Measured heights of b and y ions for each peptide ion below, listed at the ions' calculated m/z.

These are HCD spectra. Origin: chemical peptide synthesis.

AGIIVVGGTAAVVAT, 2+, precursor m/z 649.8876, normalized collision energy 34
120.07;63% <y1>
191.10;49% <y2>
242.15;100% <b3>
290.17;7% <y3>
355.23;60% <b4>
454.30;38% <b5>
553.37;20% <b6>
768.46;15% <b9>
910.54;42% <b11>
1009.60;15% <b12>

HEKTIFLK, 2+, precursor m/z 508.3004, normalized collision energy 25
147.11;100% <y1>
260.20;41% <y2>
267.11;94% <b2>
378.71;5% <b6^2+>
395.20;4% <b3>
407.27;20% <y3>
435.25;28% <b7^2+>
439.77;6% <y7^2+>
609.34;17% <b5>
621.40;13% <y5>
749.49;94% <y6>
756.40;53% <b6>
869.49;82% <b7>
878.53;78% <y7>

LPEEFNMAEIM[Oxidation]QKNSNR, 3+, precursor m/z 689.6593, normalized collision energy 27
175.12;10% <y1>
211.14;20% <b2>
340.19;10% <b3>
376.19;7% <y3>
447.22;10% <y7^2+>
469.23;13% <b4>
490.24;20% <y4>
503.76;20% <y8^2+>
568.28;10% <y9^2+>
603.80;20% <y10^2+>
616.30;7% <b5>
618.33;13% <y5>
669.32;17% <y11^2+>
726.34;37% <y12^2+>
746.39;17% <y6>
799.87;63% <y13^2+>
861.38;3% <b7>
864.40;57% <y14^2+>
893.43;10% <y7>
928.92;100% <y15^2+>
977.44;43% <y16^2+>
1006.51;7% <y8>
1061.46;13% <b9>
1135.55;10% <y9>
1206.59;3% <y10>

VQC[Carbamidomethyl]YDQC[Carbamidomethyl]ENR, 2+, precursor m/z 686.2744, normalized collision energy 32
175.12;6% <y1>
228.13;49% <b2>
289.16;12% <y2>
388.16;15% <b3>
418.20;6% <y3>
492.70;2% <y7^2+>
572.71;6% <y8^2+>
578.24;18% <y4>
636.74;3% <y9^2+>
706.29;29% <y5>
821.32;35% <y6>
984.38;39% <y7>
1144.41;100% <y8>
1272.47;2% <y9>

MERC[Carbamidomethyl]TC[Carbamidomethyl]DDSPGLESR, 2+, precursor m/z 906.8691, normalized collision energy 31
175.12;11% <y1>
261.09;4% <b2>
262.15;40% <y2>
391.19;4% <y3>
417.19;8% <b3>
504.28;2% <y4>
561.30;4% <y5>
577.22;3% <b4>
655.23;1% <b11^2+>
658.35;16% <y6>
678.27;2% <b5>
745.38;100% <y7>
776.30;2% <b13^2+>
776.83;18% <y13^2+>
838.30;2% <b6>
860.41;37% <y8>
953.33;35% <b7>
975.44;4% <y9>
1068.35;76% <b8>
1135.47;6% <y10>
1155.39;12% <b9>
1236.52;4% <y11>
1309.46;3% <b11>
1396.55;7% <y12>
1422.54;3% <b12>
1551.59;13% <b13>
1638.62;3% <b14>

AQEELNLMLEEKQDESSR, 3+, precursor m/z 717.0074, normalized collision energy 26
200.10;29% <b2>
329.15;6% <b3>
425.21;2% <y7^2+>
458.19;3% <b4>
478.23;3% <y4>
489.73;2% <y8^2+>
554.25;3% <y9^2+>
593.25;2% <y5>
610.79;4% <y10^2+>
676.31;7% <y11^2+>
721.31;4% <y6>
732.85;8% <y12^2+>
789.88;17% <y13^2+>
846.42;19% <y14^2+>
849.41;2% <y7>
910.94;29% <y15^2+>
975.46;100% <y16^2+>
978.45;2% <y8>
1107.49;2% <y9>
1220.58;3% <y10>
1351.62;2% <y11>

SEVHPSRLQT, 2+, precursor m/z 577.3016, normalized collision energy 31
120.07;1% <y1>
217.08;14% <b2>
316.15;2% <b3>
351.20;3% <y6^2+>
397.20;1% <b7^2+>
419.73;21% <y7^2+>
453.21;14% <b4>
469.26;4% <y8^2+>
517.77;5% <b9^2+>
604.34;4% <y5>
701.39;100% <y6>
838.45;14% <y7>
937.52;3% <y8>

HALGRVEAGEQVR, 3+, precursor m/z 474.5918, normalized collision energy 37
175.12;24% <y1>
209.10;29% <b2>
268.16;3% <b5^2+>
274.19;2% <y2>
322.19;4% <b3>
382.21;2% <b7^2+>
402.25;8% <y3>
446.24;2% <b9^2+>
510.76;5% <b10^2+>
531.29;2% <y4>
550.79;12% <y10^2+>
574.79;3% <b11^2+>
588.31;11% <y5>
607.34;58% <y11^2+>
642.85;100% <y12^2+>
659.35;17% <y6>
788.39;12% <y7>
887.46;12% <y8>
1020.52;2% <b10>

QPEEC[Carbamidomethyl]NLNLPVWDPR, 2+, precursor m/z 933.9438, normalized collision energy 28
175.12;2% <y1>
272.17;100% <y2>
387.20;6% <y3>
484.20;3% <b4>
573.28;7% <y4>
769.40;53% <y6>
869.91;3% <y14^2+>
882.48;11% <y7>
996.53;15% <y8>
1098.49;3% <b9>
1109.61;5% <y9>
1223.65;5% <y10>
1383.68;4% <y11>
1595.72;1% <b13>